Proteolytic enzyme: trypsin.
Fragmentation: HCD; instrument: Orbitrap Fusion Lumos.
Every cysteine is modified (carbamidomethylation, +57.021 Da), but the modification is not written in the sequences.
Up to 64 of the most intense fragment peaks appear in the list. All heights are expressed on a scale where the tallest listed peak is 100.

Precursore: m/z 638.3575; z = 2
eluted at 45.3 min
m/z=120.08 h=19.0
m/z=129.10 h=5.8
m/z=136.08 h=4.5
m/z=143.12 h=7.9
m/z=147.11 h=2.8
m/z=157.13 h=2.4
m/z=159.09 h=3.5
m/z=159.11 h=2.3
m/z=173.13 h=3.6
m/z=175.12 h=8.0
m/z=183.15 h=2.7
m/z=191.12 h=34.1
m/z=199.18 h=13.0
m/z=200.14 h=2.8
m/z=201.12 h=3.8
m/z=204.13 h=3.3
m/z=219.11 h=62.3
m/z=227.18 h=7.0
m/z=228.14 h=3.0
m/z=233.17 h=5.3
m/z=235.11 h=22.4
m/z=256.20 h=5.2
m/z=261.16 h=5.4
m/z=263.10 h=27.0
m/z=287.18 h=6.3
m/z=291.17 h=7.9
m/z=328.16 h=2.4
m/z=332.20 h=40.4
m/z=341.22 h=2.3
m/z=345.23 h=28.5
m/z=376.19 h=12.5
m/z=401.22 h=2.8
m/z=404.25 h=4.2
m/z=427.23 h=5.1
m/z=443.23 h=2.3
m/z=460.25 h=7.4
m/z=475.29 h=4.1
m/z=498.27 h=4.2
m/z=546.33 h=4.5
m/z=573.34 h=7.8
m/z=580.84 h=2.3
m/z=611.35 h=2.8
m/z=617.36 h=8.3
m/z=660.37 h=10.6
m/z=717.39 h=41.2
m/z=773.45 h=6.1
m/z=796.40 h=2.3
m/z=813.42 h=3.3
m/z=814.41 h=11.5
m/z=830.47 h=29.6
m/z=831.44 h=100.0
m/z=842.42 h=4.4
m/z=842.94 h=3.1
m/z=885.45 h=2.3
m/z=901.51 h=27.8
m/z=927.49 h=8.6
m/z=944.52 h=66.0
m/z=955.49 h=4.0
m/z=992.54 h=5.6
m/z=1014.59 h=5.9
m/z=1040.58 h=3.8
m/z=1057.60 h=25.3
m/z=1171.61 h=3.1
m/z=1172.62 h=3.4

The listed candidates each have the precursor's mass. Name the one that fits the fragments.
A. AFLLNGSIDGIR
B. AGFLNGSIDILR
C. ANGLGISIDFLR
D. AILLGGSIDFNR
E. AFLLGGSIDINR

A, that is, AFLLNGSIDGIR.

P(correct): 0.99
Ions assigned: 120.08 [F immonium]; 173.13 [SI-CO internal]; 175.12 [y1]; 191.12 [a2]; 199.18 [LL-CO internal]; 200.14 [LN-CO internal]; 201.12 [SI internal]; 219.11 [b2]; 227.18 [LL internal]; 228.14 [LN internal]; 233.17 [FL-CO internal]; 261.16 [FL internal]; 332.20 [b3]; 341.22 [LLN internal]; 345.23 [y3]; 443.23 [y4-NH3]; 460.25 [y4]; 573.34 [y5]; 660.37 [y6]; 717.39 [y7]; 813.42 [y8-H2O]; 814.41 [y8-NH3]; 831.44 [y8]; 927.49 [y9-NH3]; 944.52 [y9]; 1040.58 [y10-NH3]; 1057.60 [y10]